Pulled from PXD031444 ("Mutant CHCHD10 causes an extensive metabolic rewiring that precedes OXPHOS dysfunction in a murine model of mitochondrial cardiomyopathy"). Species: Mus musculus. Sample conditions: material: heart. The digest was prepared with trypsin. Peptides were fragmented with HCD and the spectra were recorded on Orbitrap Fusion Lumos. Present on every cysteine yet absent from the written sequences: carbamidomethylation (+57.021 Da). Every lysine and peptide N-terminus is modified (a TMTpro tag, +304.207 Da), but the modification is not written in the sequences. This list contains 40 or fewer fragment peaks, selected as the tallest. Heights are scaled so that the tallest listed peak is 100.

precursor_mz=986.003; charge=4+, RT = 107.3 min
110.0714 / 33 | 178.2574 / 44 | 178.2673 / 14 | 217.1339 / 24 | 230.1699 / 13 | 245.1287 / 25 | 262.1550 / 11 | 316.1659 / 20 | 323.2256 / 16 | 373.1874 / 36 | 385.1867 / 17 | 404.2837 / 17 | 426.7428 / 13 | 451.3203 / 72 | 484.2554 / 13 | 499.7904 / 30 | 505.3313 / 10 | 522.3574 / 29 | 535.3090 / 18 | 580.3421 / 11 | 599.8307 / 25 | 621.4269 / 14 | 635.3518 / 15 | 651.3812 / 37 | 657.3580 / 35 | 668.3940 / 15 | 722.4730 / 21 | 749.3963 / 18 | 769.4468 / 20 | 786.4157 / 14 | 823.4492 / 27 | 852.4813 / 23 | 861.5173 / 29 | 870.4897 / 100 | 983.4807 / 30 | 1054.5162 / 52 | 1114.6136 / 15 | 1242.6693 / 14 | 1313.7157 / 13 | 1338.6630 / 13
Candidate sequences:
#1 VTYTTPFQATTSSLEAVPFASVANVACGDEAK (confidence 90%)
Mods: only the fixed ones
Molecular formula: C162[13C]14H276N38[15N]4O57S
Calculated mass: 3940.0061 Da
Matched intensity: 57%
Protein match: Complement component C1q receptor (Cd93, O89103)
Protein positions: 198-229
Protein's organism: Mus musculus
Order not shown by the fragments: P6-F7, T10-V22, A23-V25, G28-E30
Ions assigned: b5 870.4897 | y1 451.3203 | y7 1054.5162 | int PFQ 373.1874 | y6 983.4807 | y2 522.3574 | y5 823.4492 | int PF 245.1287 | int PF-CO 217.1339 | b5-H2O 852.4813 | int PFA 316.1659 | b4 769.4468 | y4-NH3 749.3963 | b1 404.2837 | b3 668.3940 | b7 1114.6136 | b8 1242.6693 | y10 1338.6630 | b9 1313.7157 | b2 505.3313